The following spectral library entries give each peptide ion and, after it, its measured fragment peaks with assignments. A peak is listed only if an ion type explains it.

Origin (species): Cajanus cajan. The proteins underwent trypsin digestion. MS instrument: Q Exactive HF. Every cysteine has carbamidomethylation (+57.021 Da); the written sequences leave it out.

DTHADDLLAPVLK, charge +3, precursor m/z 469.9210
147.113 12 y1
260.197 51 y2
268.167 10 internal-APV
310.212 7 internal-PVL
336.131 10 b3-H2O
354.140 9 b3
381.250 9 internal-LAPV
425.179 11 b4
439.158 14 internal-HADD
456.318 66 y4
527.357 45 y5
540.204 24 b5
640.442 10 y6
655.233 100 b6
740.325 21 a7
768.315 53 b7
881.398 8 b8
Confidence: very high, 99%

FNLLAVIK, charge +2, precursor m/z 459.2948
130.086 24 y1-NH3
147.113 33 y1
199.180 30 internal-LL-CO
227.176 30 internal-LL
245.092 32 b2-NH3
260.197 100 y2
262.119 64 b2
284.197 21 internal-LAV
298.212 60 internal-LLA
359.265 21 y3
397.279 18 internal-LLAV
412.258 19 internal-NLLA
430.303 64 y4
543.386 29 y5
656.470 27 y6
770.512 29 y7
Confidence: very high, 99%